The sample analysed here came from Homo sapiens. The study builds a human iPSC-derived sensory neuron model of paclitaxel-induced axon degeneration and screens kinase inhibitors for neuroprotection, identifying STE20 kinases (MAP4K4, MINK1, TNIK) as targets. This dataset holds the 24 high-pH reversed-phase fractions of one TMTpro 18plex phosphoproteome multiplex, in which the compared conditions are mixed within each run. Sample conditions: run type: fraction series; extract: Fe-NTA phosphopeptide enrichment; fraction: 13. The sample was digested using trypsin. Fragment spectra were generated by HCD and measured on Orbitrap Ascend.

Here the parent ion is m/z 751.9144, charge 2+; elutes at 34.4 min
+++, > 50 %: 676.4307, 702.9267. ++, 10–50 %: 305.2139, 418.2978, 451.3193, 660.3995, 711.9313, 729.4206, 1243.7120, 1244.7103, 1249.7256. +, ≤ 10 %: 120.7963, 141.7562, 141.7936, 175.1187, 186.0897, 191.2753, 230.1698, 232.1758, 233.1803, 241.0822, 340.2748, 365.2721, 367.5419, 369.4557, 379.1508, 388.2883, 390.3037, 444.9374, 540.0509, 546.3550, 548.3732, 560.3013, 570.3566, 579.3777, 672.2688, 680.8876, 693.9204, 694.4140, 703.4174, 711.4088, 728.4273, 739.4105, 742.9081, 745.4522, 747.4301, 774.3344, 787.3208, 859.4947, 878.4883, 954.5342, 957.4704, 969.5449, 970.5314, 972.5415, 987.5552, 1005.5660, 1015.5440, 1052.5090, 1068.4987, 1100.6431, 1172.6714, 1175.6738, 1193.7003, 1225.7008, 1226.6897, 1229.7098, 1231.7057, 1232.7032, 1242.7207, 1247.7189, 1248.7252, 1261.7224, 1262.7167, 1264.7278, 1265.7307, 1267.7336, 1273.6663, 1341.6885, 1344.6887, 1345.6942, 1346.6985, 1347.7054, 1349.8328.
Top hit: (tmtpro)-IQNS(ph)PQK(tmtpro)
Probability correct: 99%
Close rivals: none
Theoretical neutral mass: 1501.8151 Da; Mass error: -0.6 ppm; Share of listed intensity explained: 54%; Backbone bonds with an ion: 6 of 6; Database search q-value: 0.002; Protein match: Transcription elongation factor A N-terminal and central domain-containing protein 2 (TCEANC2, Q96MN5); Taxon: Homo sapiens; Measured neutral mass: 1501.814 Da
Assignments:
| m/z | ion |
|---|---|
| 702.9267 | precursor-H3PO4²⁺ |
| 676.4307 | y3 |
| 729.4206 | b4-H3PO4 |
| 418.2978 | b1 |
| 451.3193 | y1 |
| 305.2139 | intact tag |
| 660.3995 | b3 |
| 390.3037 | a1 |
| 546.3550 | b2 |
| 745.4522 | y4-H3PO4 |
| 742.9081 | precursor-H2O²⁺ |
| 859.4947 | y5-H3PO4 |
| 987.5552 | y6-H3PO4 |
| 579.3777 | y2 |
| 954.5342 | b6-H3PO4 |
| 1068.4987 | y6-NH3 |
| 957.4704 | y5 |
| 1052.5090 | b6 |